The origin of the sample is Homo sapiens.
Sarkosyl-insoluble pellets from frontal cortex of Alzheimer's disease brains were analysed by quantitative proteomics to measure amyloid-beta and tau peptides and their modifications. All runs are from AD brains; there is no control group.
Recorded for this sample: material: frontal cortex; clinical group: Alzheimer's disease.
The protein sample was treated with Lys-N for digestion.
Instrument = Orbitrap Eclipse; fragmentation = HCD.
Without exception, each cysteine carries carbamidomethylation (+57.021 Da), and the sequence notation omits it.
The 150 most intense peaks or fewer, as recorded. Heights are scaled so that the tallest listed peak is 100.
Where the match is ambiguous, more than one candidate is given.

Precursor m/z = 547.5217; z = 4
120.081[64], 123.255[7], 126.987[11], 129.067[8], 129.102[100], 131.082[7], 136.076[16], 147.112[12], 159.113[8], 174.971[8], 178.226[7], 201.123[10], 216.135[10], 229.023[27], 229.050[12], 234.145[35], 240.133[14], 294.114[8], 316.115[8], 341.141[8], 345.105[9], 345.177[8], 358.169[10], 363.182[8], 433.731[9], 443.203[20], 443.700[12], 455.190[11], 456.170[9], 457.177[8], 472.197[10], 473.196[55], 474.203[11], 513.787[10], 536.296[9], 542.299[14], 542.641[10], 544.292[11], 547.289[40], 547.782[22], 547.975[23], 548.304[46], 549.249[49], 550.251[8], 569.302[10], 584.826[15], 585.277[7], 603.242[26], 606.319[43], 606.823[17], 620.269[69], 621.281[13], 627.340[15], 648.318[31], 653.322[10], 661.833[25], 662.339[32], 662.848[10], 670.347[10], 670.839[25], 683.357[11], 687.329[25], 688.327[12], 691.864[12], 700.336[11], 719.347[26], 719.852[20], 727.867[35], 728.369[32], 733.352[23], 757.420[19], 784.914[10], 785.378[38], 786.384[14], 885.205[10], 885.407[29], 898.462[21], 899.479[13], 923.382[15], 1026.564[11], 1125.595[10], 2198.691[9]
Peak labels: 147.112 (y1) | 234.145 (y2) | 363.182 (y3) | 549.249 (y5) | 648.318 (y6) | 785.378 (y7) | 898.462 (y8) | 1026.564 (y9) | 513.787 (y9 2+) | 606.319 (y11 2+) | 670.839 (y12 2+) | 727.867 (y13 2+) | 358.169 (b3) | 473.196 (b4) | 620.269 (b5) | 733.352 (b6) | 129.102 (y1-H2O) | 345.177 (y3-H2O) | 569.302 (y10-NH3 2+) | 661.833 (y12-H2O 2+) | 662.339 (y12-NH3 2+) | 719.347 (y13-NH3 2+) | 341.141 (b3-NH3) | 455.190 (b4-H2O) | 456.170 (b4-NH3) | 603.242 (b5-NH3) | 216.135 (a2) | 316.115 (internal GEE) | 345.105 (internal DND) | 120.081 (imm F) | 474.203 (b4 isotope) | 550.251 (y5 isotope) | 606.823 (y11 2+ isotope) | 719.852 (y13-NH3 2+ isotope) | 728.369 (y13 2+ isotope) | 786.384 (y7 isotope)
Likeliest peptide: KDNDFLNEGQKLHVGEESK
Match confidence: very strong
Molecular formula: C93H147N27O34 | Mass error: -1.2 ppm | Matched intensity: 59% | Bonds covered: 14 of 18 | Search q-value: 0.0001 | Protein match: Phosphatidylinositol 5-phosphate 4-kinase type-2 beta (PIP4K2B, P78356) | Position in protein: 239-257 | Taxon: Homo sapiens | Observed mass: 2186.058 Da | Residues the ladder does not order: K1-N3, G9-Q10, G15-E16